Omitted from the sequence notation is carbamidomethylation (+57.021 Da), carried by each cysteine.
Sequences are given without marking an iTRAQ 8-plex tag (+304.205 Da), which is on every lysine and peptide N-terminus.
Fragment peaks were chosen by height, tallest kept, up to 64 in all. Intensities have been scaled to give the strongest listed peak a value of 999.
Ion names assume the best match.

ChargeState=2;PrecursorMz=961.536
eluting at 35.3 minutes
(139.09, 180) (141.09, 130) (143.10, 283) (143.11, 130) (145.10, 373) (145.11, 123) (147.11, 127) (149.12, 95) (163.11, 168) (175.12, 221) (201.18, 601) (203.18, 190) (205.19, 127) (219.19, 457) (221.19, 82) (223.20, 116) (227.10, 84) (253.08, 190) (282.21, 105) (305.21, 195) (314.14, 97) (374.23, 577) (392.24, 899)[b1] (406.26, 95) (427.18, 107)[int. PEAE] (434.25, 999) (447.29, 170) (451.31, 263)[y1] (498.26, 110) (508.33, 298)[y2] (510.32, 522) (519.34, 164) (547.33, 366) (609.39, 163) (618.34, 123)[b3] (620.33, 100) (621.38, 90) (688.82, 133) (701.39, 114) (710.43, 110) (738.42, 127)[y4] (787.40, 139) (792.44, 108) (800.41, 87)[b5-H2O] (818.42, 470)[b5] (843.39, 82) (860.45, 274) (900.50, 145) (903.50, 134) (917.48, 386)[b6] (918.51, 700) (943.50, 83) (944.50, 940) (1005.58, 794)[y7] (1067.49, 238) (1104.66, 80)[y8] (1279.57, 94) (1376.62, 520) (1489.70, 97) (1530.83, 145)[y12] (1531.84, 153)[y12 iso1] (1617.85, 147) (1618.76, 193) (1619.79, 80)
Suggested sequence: SPEAEVPGLTEGK
Certainty: 99%
Chemical formula: C70[13C]14H140N20[15N]2O28 | Calculated mass: 1921.0618 Da | Intensity explained: 25% | Backbone bonds with an ion: 7 of 12 | Protein match: Projectin (C7M84_009914, A0A423T5F8) | Location: 397-409 | Observed mass: 1921.057 Da | Order not shown by the fragments: P2-E3, A4-E5, P7-L9, T10-E11

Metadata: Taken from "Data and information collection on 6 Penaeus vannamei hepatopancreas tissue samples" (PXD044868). Source organism: Penaeus vannamei. Sample details: material: hepatopancreas; treatment: white spot syndrome virus infection; time: 12 h post infection. Enzymatic digestion was performed using trypsin. Measured on Q Exactive HF.